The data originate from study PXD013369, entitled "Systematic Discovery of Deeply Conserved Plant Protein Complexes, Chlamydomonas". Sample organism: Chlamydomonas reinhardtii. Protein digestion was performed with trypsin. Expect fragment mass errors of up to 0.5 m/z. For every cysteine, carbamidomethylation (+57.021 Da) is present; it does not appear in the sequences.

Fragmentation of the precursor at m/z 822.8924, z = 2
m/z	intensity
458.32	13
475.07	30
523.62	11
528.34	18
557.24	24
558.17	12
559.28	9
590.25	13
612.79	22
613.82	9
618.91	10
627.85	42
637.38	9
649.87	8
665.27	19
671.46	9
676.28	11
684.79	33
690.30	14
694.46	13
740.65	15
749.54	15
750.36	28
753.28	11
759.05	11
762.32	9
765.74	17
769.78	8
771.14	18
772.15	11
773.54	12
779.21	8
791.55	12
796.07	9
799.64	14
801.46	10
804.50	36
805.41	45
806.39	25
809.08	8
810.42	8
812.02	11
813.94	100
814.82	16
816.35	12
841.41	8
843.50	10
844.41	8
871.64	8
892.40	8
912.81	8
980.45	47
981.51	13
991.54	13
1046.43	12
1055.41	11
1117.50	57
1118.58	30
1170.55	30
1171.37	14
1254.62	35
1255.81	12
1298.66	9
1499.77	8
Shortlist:
1. NYLHHNLYDQAEK (99%)
Elemental formula: C73H105N21O23 | Monoisotopic mass: 1643.7692 Da | Precursor mass error: +0.6 ppm | Explained intensity: 50% | Protein match: Uncharacterized protein (CHLRE_06g275650v5, A8HVA6) | Species: Chlamydomonas reinhardtii | Residues the ladder does not order: N1-Y2, A11-K13
Annotated peaks:
475.07,y4
528.34,b4 or b8^2
590.25,y5
627.85,y10^2
637.38,a5
649.87,b10^2
665.27,b5
684.79,y11^2
753.28,y6
762.32,b6-NH3
779.21,b6
813.94,parent-H2O^2
892.40,b7
980.45,y8
981.51,y8 isotope
1055.41,b8
1117.50,y9
1118.58,y9 isotope
1170.55,b9
1171.37,b9 isotope
1254.62,y10
1255.81,y10 isotope
1298.66,b10